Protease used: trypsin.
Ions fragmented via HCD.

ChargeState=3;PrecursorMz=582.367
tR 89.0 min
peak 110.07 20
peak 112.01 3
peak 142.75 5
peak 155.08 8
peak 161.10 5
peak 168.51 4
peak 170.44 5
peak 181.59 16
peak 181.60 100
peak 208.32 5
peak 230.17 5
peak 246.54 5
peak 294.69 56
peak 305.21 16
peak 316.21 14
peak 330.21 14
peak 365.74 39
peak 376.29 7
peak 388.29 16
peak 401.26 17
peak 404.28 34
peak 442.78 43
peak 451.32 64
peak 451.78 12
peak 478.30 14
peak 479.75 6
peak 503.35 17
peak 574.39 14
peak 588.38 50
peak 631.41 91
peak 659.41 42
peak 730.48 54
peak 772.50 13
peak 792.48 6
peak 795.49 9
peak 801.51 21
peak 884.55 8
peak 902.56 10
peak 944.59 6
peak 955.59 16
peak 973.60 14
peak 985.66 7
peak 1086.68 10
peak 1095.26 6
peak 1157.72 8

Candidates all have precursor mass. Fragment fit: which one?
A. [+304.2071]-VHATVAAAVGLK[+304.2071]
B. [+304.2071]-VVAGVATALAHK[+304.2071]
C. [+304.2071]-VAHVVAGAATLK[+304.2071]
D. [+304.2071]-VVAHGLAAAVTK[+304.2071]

Answer: B
Compare the matched b and y ions: 2 for A, 17 for B, 2 for C and 4 for D.

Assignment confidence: very strong
Marked peaks: 110.07 = imm. H | 294.69 = y2++ | 305.21 = tag ion | 330.21 = y3++ | 376.29 = a1 | 404.28 = b1 | 451.32 = y1 | 503.35 = b2 | 574.39 = b3 | 588.38 = y2 | 631.41 = b4 | 659.41 = y3 | 730.48 = b5 | 772.50 = y4 | 801.51 = b6 | 884.55 = b7-H2O | 902.56 = b7 | 944.59 = y6 | 955.59 = b8-H2O | 973.60 = b8 | 1086.68 = b9 | 1157.72 = b10